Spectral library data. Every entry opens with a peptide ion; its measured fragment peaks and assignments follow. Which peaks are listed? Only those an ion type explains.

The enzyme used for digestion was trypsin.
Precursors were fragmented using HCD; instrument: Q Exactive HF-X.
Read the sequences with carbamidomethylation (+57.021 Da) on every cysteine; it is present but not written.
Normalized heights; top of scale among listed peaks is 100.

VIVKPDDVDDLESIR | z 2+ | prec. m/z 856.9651
175.12 7 = y1
185.17 22 = a2
213.16 60 = b2
228.18 48 = int VK
243.14 2 = int LE
312.23 16 = b3
341.26 3 = int IVK
375.24 4 = y3
617.37 10 = y5
637.31 10 = y11²⁺
692.85 3 = y12-NH3²⁺
701.36 26 = y12²⁺
732.40 7 = y6
750.89 11 = y13²⁺
767.44 2 = b7
807.44 3 = y14²⁺
847.43 6 = y7
946.50 7 = y8
1061.53 6 = y9
1176.56 4 = y10
1273.61 100 = y11
1401.71 8 = y12
1500.78 5 = y13
Posterior probability: 0.90